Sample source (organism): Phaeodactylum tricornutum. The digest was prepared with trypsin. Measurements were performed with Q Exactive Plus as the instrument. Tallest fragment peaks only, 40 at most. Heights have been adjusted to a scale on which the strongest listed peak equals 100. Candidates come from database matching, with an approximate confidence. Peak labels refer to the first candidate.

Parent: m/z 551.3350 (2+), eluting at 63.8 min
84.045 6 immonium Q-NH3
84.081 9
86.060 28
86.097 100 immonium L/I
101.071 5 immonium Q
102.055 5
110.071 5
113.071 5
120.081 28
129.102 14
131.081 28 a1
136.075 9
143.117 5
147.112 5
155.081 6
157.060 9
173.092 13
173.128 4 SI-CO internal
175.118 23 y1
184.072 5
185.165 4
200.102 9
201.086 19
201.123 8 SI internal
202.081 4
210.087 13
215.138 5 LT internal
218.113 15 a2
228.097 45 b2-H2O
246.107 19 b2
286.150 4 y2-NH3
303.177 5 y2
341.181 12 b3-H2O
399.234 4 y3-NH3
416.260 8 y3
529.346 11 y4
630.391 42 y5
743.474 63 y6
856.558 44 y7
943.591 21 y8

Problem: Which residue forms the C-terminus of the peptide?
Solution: The residue is arginine (R).

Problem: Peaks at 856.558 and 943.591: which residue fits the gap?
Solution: It works out to 87.033, which fits serine (S) (residue mass 87.032).

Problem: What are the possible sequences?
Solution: (+57.02)-TSILTLLQR (85%); else something unlisted (15%)

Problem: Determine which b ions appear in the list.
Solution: b2.

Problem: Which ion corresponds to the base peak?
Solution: m/z 86.097 is due to immonium L/I, that is, the immonium ion of leucine or isoleucine.

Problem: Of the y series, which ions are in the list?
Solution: y1, y2, y3, y4, y5, y6, y7 and y8.

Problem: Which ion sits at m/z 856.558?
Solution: Peak at m/z 856.558, assigned y7: the last 7 residues (ILTLLQR), charge 1+.